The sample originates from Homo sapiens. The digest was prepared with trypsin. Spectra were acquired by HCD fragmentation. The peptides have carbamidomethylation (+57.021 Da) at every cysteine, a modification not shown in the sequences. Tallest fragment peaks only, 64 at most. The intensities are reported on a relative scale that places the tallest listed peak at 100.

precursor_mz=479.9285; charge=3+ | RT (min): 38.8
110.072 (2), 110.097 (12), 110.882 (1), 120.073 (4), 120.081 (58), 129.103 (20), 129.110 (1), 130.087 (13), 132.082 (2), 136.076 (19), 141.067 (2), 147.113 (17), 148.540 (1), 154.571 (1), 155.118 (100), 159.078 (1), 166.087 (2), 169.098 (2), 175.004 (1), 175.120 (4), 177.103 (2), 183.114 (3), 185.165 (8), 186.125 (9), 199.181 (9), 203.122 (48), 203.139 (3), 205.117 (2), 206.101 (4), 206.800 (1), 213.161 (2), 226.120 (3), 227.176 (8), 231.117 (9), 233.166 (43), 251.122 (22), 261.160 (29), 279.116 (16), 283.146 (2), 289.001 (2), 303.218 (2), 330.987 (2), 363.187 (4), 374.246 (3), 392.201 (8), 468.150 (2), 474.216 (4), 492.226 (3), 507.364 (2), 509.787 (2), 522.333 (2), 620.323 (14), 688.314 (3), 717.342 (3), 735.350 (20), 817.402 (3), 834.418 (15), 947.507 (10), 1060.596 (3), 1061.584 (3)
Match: VMFLLVDKETDK - 0.99
Modifications: none | Chemical formula: C65H108N14O20S | Calculated monoisotopic mass: 1436.7585 Da | Mass error: +3.6 ppm | Explained intensity: 43% | Measured neutral mass: 1436.764 Da
Labelled peaks: 120.081 imm. F, 129.103 y1-H2O, 130.087 y1-NH3, 147.113 y1, 203.122 a2, 231.117 b2, 363.187 y3, 374.246 internal FLL, 392.201 internal MFL, 474.216 y4-H2O, 492.226 y4, 620.323 y5, 717.342 y6-H2O, 735.350 y6, 817.402 y7-NH3, 834.418 y7, 947.507 y8, 1060.596 y9